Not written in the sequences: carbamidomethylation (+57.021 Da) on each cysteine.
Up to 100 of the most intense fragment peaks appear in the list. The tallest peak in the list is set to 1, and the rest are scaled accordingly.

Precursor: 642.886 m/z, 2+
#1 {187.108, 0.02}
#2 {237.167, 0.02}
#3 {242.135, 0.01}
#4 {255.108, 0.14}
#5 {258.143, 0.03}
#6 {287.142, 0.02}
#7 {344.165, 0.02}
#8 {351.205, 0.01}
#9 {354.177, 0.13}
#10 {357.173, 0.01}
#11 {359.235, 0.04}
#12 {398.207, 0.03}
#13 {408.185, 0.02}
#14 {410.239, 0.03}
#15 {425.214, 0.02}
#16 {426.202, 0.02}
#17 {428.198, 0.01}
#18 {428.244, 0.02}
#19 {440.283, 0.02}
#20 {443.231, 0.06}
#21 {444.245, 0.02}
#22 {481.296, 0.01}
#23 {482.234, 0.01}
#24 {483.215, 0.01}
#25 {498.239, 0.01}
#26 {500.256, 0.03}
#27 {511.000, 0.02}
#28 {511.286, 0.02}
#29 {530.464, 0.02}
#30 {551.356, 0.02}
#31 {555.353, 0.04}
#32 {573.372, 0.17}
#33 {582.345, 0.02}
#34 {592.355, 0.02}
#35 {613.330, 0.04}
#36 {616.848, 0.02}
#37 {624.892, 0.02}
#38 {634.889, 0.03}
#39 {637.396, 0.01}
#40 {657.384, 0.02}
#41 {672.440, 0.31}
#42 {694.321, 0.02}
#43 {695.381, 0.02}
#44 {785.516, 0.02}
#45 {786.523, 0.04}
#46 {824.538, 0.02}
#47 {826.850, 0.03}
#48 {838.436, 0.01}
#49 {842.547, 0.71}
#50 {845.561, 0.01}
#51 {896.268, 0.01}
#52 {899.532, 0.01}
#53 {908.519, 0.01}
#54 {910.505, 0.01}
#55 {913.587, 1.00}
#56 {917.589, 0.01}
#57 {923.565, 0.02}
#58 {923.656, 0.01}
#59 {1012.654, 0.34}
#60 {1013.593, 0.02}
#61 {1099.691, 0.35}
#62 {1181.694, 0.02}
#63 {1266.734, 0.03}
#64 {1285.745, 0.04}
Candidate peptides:
* NASVAGLVK[hydroxyisobutyryl]ALR (90%)
PTMs: hydroxyisobutyrylation on K9 | Formula: C56H101N17O17 | Monoisotopic mass: 1283.7561 Da | Backbone bonds with an ion: 8 of 11 | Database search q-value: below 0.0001 | Source protein: FAS-associated death domain protein (Fadd, Q61160) | Protein positions: 155-166 | Precursor neutral mass: 1283.757 Da
Marked peaks: 359.235 = y3, 573.372 = y4, 672.440 = y5, 785.516 = y6, 842.547 = y7, 913.587 = y8, 1012.654 = y9, 1099.691 = y10, 443.231 = b5, 500.256 = b6, 613.330 = b7, 255.108 = b3-H2O, 354.177 = b4-H2O, 425.214 = b5-H2O, 426.202 = b5-NH3, 482.234 = b6-H2O, 483.215 = b6-NH3, 695.381 = b8-NH3, 908.519 = b9-H2O, 187.108 = internal SV, 258.143 = internal ASV

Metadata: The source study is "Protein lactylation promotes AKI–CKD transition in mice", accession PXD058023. Species sampled: Mus musculus. Sample details: material: kidney. Digestion: trypsin. The spectra were recorded on timsTOF Pro. Charge deconvolution was applied to those fragments whose charge was readable.